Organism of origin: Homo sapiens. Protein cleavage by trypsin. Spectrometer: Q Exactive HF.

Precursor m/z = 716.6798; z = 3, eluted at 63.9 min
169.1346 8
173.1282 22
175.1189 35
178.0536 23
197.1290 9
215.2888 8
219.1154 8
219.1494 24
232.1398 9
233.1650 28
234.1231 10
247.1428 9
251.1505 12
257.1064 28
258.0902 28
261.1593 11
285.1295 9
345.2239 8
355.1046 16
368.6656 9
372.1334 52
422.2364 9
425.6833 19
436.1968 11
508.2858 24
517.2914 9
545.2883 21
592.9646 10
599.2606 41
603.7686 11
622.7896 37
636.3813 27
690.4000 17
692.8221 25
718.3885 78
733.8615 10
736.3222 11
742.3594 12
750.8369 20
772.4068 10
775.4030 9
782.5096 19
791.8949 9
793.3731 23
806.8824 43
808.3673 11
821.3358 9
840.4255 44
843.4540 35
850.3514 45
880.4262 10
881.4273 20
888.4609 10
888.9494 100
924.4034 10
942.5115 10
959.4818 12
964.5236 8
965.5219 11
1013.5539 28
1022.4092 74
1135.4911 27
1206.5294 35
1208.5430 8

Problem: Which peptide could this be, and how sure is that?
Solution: IFFHLNAVALGDGGHYTC(+57.02)R
Chance of being right: 90%
Other contenders: none in contention

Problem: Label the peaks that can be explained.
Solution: 175.1189: y1, 436.1968: y3, 599.2606: y4, 736.3222: y5, 368.6656: y5²⁺, 850.3514: y7, 425.6833: y7²⁺, 1022.4092: y9, 1135.4911: y10, 1206.5294: y11, 603.7686: y11²⁺, 261.1593: b2, 545.2883: b4, 772.4068: b6, 843.4540: b7, 942.5115: b8, 1013.5539: b9, 775.4030: b15²⁺, 793.3731: y15-H2O²⁺, 233.1650: a2, 517.2914: a4

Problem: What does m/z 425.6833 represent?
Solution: Ion y7²⁺ is the peak at m/z 425.6833: the last 7 residues (GGHYTCR), charge 2+.

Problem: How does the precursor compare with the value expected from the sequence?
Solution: The error is -9.1 ppm relative to the theoretical m/z of 716.6863.

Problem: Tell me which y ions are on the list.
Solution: y1, y3, y4, y5, y7, y9, y10 and y11.